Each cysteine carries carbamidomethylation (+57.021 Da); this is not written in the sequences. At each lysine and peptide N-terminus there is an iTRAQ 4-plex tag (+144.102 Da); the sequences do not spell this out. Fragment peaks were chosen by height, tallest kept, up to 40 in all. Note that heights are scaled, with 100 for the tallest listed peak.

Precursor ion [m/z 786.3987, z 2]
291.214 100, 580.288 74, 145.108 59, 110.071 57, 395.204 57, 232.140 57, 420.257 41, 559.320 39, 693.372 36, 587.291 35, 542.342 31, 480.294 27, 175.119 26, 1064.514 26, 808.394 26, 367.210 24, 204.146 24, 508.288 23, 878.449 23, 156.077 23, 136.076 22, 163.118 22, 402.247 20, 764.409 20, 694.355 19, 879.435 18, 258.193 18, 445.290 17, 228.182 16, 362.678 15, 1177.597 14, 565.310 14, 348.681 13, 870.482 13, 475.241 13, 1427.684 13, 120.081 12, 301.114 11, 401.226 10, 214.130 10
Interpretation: SYLGENALCEK
How sure: near certain, 99%
Elemental formula: C62[13C]6H110N16[15N]2O22S; Theoretical neutral mass: 1570.7905 Da; Matched intensity: 66%; Bond coverage: 10 of 10; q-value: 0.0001; Stretches of unproven order: none
Marked peaks: {"imm Y": 136.08, "whole tag": 145.11, "a1": 204.15, "b1": 232.14, "y1": 291.21, "GEN internal": 301.11, "a2": 367.21, "b2": 395.20, "y2-H2O": 402.25, "y2": 420.26, "a3": 480.29, "b3": 508.29, "b4": 565.31, "y3": 580.29, "y4": 693.37, "b5": 694.36, "y5": 764.41, "b6": 808.39, "y6": 878.45, "b7": 879.44, "y8": 1064.51, "y9": 1177.60}

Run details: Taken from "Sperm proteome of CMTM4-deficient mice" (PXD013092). Sample source (organism): Mus musculus. Experimental condition: material: sperm; itraq mix: Cmtm4 knockout and wild type. Proteolysis was carried out with trypsin. The instrument used was Q Exactive.